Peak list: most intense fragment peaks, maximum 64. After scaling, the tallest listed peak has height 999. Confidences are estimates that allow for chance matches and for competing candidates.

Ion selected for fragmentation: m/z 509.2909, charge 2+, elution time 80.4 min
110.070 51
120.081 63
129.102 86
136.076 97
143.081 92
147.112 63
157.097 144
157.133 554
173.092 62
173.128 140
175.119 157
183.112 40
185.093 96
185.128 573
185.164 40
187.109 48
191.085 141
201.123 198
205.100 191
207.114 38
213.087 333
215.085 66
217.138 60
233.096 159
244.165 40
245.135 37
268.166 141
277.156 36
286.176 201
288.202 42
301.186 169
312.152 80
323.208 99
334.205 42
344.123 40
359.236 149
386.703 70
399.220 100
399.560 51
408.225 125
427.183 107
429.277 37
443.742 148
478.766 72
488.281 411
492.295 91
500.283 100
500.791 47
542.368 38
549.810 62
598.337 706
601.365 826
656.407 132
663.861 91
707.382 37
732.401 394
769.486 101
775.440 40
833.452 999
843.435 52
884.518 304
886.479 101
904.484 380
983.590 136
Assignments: {"175.12": "y1+", "288.20": "y2+", "359.24": "y3+", "488.28": "y4+", "601.37": "y5+", "301.19": "y5++", "732.40": "y6+", "833.45": "y7+", "904.48": "y8+", "185.13": "b2+", "286.18": "b3+", "408.23": "y7-H2O++", "886.48": "y8-H2O+", "443.74": "y8-H2O++", "268.17": "b3-H2O+", "157.13": "a2+", "500.28": "precursor-H2O++", "173.09": "internal-AT", "205.10": "internal-TM-CO", "215.09": "internal-TM-H2O", "233.10": "internal-TM"}
Top candidate: LATMLEALR
Match confidence: 99%
Formula: C44H80N12O13S | Intensity explained: 58% | Cleavages seen: 8 of 8 | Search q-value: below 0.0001

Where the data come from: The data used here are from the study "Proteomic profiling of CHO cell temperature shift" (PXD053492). The sample originates from Cricetulus griseus. Conditions of this sample: strain: CHO-K1 (monoclonal antibody producing); material: cells; medium: SFM-II; treatment: temperature shift to 31 °C. The protease used was trypsin. MS2 spectra: HCD, acquired on Orbitrap Eclipse.